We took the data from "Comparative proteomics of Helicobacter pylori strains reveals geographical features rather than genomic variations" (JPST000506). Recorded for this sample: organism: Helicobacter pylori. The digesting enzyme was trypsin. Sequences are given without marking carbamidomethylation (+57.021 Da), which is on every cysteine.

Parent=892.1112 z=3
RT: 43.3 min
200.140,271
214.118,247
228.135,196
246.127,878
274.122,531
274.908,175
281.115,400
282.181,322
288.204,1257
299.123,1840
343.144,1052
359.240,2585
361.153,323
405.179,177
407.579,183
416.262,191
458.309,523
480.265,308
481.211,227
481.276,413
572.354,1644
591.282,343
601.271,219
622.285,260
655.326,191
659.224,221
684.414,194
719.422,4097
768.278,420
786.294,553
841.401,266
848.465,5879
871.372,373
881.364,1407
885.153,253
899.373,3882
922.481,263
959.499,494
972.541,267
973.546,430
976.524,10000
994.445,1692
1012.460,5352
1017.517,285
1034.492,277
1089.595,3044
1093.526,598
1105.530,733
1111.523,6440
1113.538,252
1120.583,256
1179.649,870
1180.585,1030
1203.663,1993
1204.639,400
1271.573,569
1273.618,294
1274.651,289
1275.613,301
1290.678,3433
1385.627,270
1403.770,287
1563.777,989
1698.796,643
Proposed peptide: ETSTHDDILVCLSNLQEFNVALR
Estimated confidence: 99%
Calculated mass: 2673.3068 Da
Error: +1.8 ppm
Intensity explained: 83%
Backbone bonds with an ion: 15 of 22
Protein's organism: Helicobacter pylori
Order not fixed by the main ion series: E1-D7, L22-R23
Peak labels:
200.140,271 (internal NL-CO)
214.118,247 (internal NV)
228.135,196 (internal NL)
246.127,878 (internal CL-CO)
274.122,531 (internal CL)
274.908,175 (?)
281.115,400 (?)
282.181,322 (?)
288.204,1257 (y2)
299.123,1840 (?)
343.144,1052 (internal CLS-H2O)
359.240,2585 (y3)
361.153,323 (internal CLS)
405.179,177 (internal QEF)
407.579,183 (?)
416.262,191 (?)
458.309,523 (y4)
480.265,308 (?)
481.211,227 (?)
481.276,413 (?)
572.354,1644 (y5)
591.282,343 (?)
601.271,219 (?)
622.285,260 (?)
655.326,191 (?)
659.224,221 (?)
684.414,194 (?)
719.422,4097 (y6)
768.278,420 (b7-H2O)
786.294,553 (b7)
841.401,266 (b15-NH3++)
848.465,5879 (y7)
871.372,373 (?)
881.364,1407 (b8-H2O)
885.153,253 (?)
899.373,3882 (b8)
922.481,263 (?)
959.499,494 (y8-NH3)
972.541,267 (?)
973.546,430 (?)
976.524,10000 (y8)
994.445,1692 (b9-H2O)
1012.460,5352 (b9)
1017.517,285 (?)
1034.492,277 (?)
1089.595,3044 (y9)
1093.526,598 (b10-H2O)
1105.530,733 (?)
1111.523,6440 (b10)
1113.538,252 (?)
1120.583,256 (?)
1179.649,870 (?)
1180.585,1030 (?)
1203.663,1993 (y10)
1204.639,400 (?)
1271.573,569 (b11)
1273.618,294 (?)
1274.651,289 (?)
1275.613,301 (?)
1290.678,3433 (y11)
1385.627,270 (?)
1403.770,287 (y12)
1563.777,989 (y13)
1698.796,643 (b15)